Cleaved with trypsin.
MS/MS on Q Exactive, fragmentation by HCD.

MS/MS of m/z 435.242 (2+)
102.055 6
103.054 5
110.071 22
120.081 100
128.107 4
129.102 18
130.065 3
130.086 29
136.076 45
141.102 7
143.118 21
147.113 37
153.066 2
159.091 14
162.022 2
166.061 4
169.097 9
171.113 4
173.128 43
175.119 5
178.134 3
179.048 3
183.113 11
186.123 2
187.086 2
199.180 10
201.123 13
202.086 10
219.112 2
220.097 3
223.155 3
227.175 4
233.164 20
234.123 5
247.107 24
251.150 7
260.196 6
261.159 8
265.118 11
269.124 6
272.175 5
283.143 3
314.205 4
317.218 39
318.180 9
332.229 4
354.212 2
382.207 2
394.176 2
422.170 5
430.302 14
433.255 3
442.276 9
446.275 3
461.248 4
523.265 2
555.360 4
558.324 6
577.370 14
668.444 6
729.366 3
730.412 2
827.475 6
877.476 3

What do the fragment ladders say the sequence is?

The precursor has m/z 435.242 and charge 2+, which gives a neutral mass of 868.469 Da.

y series | from C-terminus | start H2O + H+ (19.018):
y1 147.113: +128.095 = K
y2 260.196: +113.083 = L/I
y3 317.218: +57.022 = G
y4 430.302: +113.084 = L/I
y5 577.370: +147.068 = F
From the last y ion up to MH+: 292.11 = a gap that fits E + Y (order open)

What the steps support is [292.11 Da]FLGLK; they leave the rest open. L = Leu or Ile.

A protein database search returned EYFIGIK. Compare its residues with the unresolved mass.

292.11 Da is EY, whose residues add up to 292.106.
Whole peptide: calculated 868.469 Da, measured 868.469.

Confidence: 0.99
Peak assignments: 102.055 a_1, 120.081 immonium F, 129.102 y_1-H2O, 130.086 y_1-NH3, 136.076 immonium Y, 143.118 internal IG-CO, 147.113 y_1, 171.113 internal IG, 233.164 internal FI-CO, 260.196 y_2, 261.159 internal FI, 265.118 a_2, 317.218 y_3, 318.180 internal FIG, 422.170 b_3-H2O, 430.302 y_4, 577.370 y_5